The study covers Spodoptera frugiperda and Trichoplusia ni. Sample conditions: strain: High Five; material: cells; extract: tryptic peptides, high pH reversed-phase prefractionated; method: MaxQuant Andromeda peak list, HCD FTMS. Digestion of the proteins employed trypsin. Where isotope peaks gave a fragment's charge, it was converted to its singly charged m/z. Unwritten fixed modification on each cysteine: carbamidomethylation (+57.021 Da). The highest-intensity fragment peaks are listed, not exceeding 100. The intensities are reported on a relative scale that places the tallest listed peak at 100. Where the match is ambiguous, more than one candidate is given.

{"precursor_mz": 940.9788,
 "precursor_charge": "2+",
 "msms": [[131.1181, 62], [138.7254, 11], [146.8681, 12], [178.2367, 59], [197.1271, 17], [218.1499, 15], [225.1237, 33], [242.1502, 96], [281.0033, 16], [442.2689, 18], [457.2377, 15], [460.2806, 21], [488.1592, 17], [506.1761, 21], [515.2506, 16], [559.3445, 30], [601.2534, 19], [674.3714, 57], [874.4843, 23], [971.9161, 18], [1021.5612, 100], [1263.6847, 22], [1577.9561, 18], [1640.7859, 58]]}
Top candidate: LQSSDSEIFTVDVEIAK (prob. 99%)
PTMs: none
Mass error: +0.8 ppm
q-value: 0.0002
Protein: S-phase kinase-associated protein 1 (LOC118263681, S4WXF0)
Protein's organism: Spodoptera frugiperda
Order taken from the database: L1-Q2, S3-S6, E7-I8, T10-V11, E14-I15, A16-K17
Fragment assignments: y_2 = 218.1499, b_2-NH3 = 225.1237, b_2 = 242.1502, y_4-H2O = 442.2689, y_4 = 460.2806, y_5 = 559.3445, y_6 = 674.3714, y_8 = 874.4843, y_9 = 1021.5612, y_11 = 1263.6847